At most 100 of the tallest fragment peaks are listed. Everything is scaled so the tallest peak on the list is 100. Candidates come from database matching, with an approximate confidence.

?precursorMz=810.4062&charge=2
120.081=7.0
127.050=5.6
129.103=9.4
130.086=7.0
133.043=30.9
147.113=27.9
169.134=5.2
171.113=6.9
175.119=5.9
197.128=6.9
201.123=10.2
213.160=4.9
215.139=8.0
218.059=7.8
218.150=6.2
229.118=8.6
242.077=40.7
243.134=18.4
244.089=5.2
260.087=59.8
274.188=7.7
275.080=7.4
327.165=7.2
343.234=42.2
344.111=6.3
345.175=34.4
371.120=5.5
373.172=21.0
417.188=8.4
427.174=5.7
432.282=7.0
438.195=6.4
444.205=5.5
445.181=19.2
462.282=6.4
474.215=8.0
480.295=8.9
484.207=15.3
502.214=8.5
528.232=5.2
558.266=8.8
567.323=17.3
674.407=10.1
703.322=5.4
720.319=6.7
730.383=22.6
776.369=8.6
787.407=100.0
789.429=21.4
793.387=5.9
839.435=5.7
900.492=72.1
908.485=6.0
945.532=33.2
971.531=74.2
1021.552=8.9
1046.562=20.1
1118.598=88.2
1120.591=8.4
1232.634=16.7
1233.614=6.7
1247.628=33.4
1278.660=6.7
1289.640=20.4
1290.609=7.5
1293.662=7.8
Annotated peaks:
147.11	y1 +K
343.23	y3 +PV
480.30	y4 +H
567.32	y5 +S
730.38	y6 +Y
787.41	y7 +G
900.49	y8 +L
971.53	y9 +A
1118.60	y10 +F
1247.63	y11 +E
260.09	b3 +GSD
373.17	b4 +L
502.21	b5 +E
720.32	b7 +FA
129.10	y1-H2O
130.09	y1-NH3
462.28	y4-H2O
127.05	b2-H2O
242.08	b3-H2O
484.21	b5-H2O
345.18	a4
474.22	a5
169.13	internal PV-CO
171.11	internal LG
197.13	internal PV
201.12	internal DL-CO
215.14	internal LE-CO
229.12	internal DL
243.13	internal LE
445.18	internal GYSH
120.08	imm. F
Proposed sequence: GSDLEFALGYSHPVK, 0.99
PTMs: none; Molecular formula: C74H110N18O23; Monoisotopic mass: 1618.7991 Da; Backbone bonds with an ion: 11 of 14; Protein match: Large ribosomal subunit protein uL6 (rplF, A0A9R0NRB1); Position in protein: 101-115; Species: Amycolatopsis mediterranei; Precursor neutral mass: 1618.798 Da; Residues the ladder does not order: G1-D3, P13-V14

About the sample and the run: Species: Amycolatopsis mediterranei S699. Conditions of this sample: material: cells. Digestion enzyme: trypsin. The instrument used was Q Exactive.